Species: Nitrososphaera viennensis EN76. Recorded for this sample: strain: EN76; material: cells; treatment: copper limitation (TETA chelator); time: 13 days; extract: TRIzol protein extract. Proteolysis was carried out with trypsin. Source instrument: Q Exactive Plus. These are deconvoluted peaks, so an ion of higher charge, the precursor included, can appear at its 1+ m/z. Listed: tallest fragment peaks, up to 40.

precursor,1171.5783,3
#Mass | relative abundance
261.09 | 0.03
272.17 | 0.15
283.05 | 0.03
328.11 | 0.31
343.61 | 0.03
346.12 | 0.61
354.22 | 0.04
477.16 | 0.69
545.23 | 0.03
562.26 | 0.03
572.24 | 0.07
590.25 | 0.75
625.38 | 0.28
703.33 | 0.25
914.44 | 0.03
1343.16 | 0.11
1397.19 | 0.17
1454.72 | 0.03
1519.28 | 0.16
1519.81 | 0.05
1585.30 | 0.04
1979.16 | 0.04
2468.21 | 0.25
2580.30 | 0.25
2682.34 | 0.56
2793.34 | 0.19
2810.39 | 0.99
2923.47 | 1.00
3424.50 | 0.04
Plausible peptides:
1. DTEMLIQTIEQQMSGRGGLTQEGQQQPQKPR, 0.90
Modified residues: none; Chemical formula: C144H242N46O52S2; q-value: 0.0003; Protein: Putative 3-isopropylmalate dehydratase (NVIE_009730, A0A060HNQ9); Location: 212-242; Organism: Nitrososphaera viennensis; Observed mass: 3511.713 Da; Order taken from the database: D1-E3, T8-I9, E10-Q26, P27-K29, P30-R31
Labelled peaks: {"261.09": "int EM", "272.17": "y_2", "328.11": "b_3-18", "346.12": "b_3", "354.22": "int PQK", "477.16": "b_4", "572.24": "b_5-18", "590.25": "b_5", "625.38": "y_5", "703.33": "b_6", "914.44": "b_8-18", "1397.19": "y_25-17^2", "1519.81": "y_13-18", "2468.21": "y_22", "2682.34": "y_24", "2810.39": "y_25", "2923.47": "y_26"}